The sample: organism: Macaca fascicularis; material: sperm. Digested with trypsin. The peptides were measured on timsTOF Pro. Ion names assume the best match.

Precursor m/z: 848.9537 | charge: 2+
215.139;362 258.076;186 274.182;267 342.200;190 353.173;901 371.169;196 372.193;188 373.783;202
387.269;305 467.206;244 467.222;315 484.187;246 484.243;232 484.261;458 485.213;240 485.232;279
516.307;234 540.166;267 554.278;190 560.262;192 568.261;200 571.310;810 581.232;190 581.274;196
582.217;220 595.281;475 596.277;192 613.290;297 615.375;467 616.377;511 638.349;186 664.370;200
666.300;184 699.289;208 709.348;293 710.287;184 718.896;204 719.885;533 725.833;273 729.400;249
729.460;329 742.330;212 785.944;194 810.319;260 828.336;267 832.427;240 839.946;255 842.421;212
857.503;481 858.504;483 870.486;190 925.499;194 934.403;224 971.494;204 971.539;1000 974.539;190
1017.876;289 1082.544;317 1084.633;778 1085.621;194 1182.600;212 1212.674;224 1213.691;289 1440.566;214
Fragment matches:
- a2, 215.139
- y2, 274.182
- internal EIV, 342.200
- b3-H2O, 353.173
- y3, 387.269
- b4-H2O, 467.222
- b4, 485.232
- y4, 516.307
- b5-H2O, 595.281
- b5-NH3, 596.277
- b5, 613.290
- y5, 615.375
- b6-NH3, 709.348
- y12-H2O²⁺, 718.896
- precursor-H2O²⁺, 839.946
- y7, 857.503
- y7 13C, 858.504
- y8, 971.539
- b9, 1082.544
- y9, 1084.633
- y10, 1212.674
Sequence: ELQNQLNEIVELVR
How sure: almost certain
Mods: none; Molecular formula: C73H125N21O25; Monoisotopic mass: 1695.9155 Da; Precursor error: -13.4 ppm; Explained intensity: 43%; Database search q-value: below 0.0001